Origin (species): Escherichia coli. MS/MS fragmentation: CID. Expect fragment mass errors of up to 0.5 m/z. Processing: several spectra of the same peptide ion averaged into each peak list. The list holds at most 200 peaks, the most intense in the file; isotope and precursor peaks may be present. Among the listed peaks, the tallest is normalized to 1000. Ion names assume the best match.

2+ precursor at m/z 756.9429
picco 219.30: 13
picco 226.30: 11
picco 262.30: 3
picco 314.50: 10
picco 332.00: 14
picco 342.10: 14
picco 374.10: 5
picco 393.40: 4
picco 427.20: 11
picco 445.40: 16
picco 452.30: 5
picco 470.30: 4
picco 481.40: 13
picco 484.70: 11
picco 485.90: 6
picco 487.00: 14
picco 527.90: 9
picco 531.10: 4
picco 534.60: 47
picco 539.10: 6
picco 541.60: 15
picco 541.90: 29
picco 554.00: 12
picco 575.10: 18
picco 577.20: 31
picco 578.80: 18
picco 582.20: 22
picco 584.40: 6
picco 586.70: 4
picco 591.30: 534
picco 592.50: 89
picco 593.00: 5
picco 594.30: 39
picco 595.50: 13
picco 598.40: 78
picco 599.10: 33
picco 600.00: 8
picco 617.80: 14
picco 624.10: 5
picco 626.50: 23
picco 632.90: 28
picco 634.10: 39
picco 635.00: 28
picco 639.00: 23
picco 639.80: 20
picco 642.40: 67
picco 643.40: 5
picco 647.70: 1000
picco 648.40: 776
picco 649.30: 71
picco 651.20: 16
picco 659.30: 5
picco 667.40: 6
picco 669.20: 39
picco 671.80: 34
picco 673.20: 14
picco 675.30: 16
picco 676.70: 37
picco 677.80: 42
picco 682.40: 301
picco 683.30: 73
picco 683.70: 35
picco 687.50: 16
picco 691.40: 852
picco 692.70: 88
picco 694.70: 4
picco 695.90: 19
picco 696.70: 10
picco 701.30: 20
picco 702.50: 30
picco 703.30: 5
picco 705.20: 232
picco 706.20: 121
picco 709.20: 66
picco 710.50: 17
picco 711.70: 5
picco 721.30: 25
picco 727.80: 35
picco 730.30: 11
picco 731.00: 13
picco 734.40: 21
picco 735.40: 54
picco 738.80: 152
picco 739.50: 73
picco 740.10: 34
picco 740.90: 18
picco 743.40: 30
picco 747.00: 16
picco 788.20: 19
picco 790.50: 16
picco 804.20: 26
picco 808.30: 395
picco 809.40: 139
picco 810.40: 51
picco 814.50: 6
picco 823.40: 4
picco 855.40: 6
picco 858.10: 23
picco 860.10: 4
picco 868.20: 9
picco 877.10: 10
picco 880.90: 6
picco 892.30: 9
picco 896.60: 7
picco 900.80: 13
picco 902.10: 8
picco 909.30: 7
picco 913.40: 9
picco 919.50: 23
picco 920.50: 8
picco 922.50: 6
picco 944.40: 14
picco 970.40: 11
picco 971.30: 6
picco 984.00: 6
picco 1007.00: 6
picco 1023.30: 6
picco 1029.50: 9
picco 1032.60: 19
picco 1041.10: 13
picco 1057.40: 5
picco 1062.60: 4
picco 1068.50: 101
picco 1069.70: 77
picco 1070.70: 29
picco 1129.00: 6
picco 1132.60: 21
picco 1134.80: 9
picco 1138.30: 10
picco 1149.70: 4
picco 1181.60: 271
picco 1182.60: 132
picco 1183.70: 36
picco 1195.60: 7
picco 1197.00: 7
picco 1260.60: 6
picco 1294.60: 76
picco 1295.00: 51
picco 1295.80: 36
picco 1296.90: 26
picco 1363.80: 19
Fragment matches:
y_6: 705.20
y_8: 919.50
b_5: 594.30
b_6: 709.20
b_7: 808.30
b_9: 1068.50
b_10: 1181.60
b_10^2+: 591.30
b_11: 1294.60
b_11^2+: 647.70
b_5-NH3: 577.20
b_12-H2O^2+: 682.40
b_12^2+ or b_6-H2O: 691.40
y_6 isotope: 706.20
b_7 isotope: 809.40
y_8 isotope: 920.50
b_9 isotope: 1069.70
b_10 isotope: 1182.60
Best candidate: RPQVLDVPYLLSI (confidence 99%)
PTMs: none
Matched intensity: 57%
Backbone bonds with an ion: 6 of 12
Source protein: DNA-directed RNA polymerase subunit beta (rpoB, P0A8V2)
Residues: 18-30
Species: Escherichia coli